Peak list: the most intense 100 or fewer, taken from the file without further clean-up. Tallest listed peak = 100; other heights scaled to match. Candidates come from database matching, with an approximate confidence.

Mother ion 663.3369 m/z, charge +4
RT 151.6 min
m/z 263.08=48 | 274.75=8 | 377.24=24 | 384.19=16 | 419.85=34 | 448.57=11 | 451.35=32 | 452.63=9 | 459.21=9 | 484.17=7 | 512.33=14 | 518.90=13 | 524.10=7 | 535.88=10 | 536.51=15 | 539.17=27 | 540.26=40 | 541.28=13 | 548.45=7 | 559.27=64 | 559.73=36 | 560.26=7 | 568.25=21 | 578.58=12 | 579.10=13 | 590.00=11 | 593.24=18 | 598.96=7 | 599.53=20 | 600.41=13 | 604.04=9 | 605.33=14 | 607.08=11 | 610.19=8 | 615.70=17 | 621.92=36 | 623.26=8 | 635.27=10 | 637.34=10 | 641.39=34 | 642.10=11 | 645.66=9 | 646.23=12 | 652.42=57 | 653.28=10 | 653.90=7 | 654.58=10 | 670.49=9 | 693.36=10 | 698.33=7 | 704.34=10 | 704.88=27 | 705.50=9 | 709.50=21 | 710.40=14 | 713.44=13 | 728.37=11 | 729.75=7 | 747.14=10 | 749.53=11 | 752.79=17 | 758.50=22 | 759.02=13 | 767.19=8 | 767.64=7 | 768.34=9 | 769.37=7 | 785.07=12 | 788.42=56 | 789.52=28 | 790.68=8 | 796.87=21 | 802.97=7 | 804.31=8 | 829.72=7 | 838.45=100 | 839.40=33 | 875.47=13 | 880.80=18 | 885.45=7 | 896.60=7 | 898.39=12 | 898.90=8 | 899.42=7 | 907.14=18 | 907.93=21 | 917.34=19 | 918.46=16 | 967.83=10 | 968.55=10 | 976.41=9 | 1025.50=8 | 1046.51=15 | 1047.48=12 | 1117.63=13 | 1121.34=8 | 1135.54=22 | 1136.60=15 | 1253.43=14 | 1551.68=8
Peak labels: 263.08 -> y2 +PF, 377.24 -> y3 +N, 540.26 -> y4 +Y, 641.39 -> y5 +T, 788.42 -> y6 +F, 917.34 -> y7 +E, 1046.51 -> y8 +E, 539.17 -> b2 +[TMTpro]-YA, 652.42 -> b3 +I, 709.50 -> b4 +G, 838.45 -> b5 +E, 419.85 -> b5^2, 1135.54 -> b8 +PTV, 767.64 -> b12^2, 802.97 -> b13^2 +A, 623.26 -> y5-H2O, 1117.63 -> y9 or b8-H2O, 541.28 -> y4 M+1, 653.28 -> b3 M+1, 789.52 -> y6 M+1, 839.40 -> b5 M+1, 1047.48 -> y8 M+1, 1136.60 -> b8 M+1
Candidate: [TMTpro]-YAIGEPTVPSTLAEEFTYNPF 0.99
Modifications: a TMTpro tag on the N-terminus; Calculated monoisotopic mass: 2649.3175 Da; Cleavages seen: 13 of 20; From protein: Hydroxyacylglutathione hydrolase, mitochondrial (Hagh, Q99KB8); Taxon: Mus musculus; Measured neutral mass: 2649.318 Da; Termini: one end was not made by the enzyme; Order not fixed by the main ion series: Y1-A2, P6-V8, P9-L12, P20-F21

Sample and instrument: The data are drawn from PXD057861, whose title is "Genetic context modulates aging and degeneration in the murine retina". The sample was prepared from Mus musculus. Experimental condition: material: retina; mixed conditions: nine mouse strains at 4, 12 and 18 months, both sexes, plus pooled carrier channel. Proteolysis was carried out with trypsin. Spectra from Orbitrap Eclipse, fragmentation method CID. Low-resolution MS/MS; allow 0.5 m/z on fragment masses.